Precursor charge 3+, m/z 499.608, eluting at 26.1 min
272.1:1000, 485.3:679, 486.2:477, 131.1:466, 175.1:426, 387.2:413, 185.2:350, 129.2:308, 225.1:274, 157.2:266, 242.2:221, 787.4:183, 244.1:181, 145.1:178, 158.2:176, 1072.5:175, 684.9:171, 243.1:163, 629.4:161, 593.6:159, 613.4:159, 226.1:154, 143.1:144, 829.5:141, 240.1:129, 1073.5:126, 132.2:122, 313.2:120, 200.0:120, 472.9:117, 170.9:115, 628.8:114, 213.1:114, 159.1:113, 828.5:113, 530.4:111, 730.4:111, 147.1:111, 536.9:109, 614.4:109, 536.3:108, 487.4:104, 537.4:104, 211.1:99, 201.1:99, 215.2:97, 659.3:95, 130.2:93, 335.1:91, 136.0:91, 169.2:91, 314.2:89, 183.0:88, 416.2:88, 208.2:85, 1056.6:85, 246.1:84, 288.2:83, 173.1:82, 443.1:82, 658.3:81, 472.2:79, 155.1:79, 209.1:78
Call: LQAIENSQKPVNR
Estimated confidence: 99%
Elemental formula: C63H109N21O21; Cleavages seen: 8 of 12; Protein match: TauD/TfdA-like domain-containing protein (AB1Y20_019247, A0AB34JVA2); Location: 296-308; Protein's organism: Prymnesium parvum; Neutral mass: 1495.802 Da
Peaks accounted for: y1-H2O or b3++ 157.2, y1 175.1, b2-NH3 225.1, b2 242.2, y2-NH3 272.1, b3 313.2, b6++ 335.1, b8++ 443.1, y8++ 472.2, y4 485.3, y9++ 536.3, y5 613.4, y7 828.5

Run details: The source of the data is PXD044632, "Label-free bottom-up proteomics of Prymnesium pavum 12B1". The sample was obtained from Prymnesium parvum. Sample conditions: strain: 12B1; material: lyophilized cell pellet; extract: tryptic peptides (urea/SDS lysate). Protease for the digest: trypsin. Instrument and fragmentation method: Orbitrap Fusion, HCD. Low-resolution MS/MS; allow 0.5 m/z on fragment masses.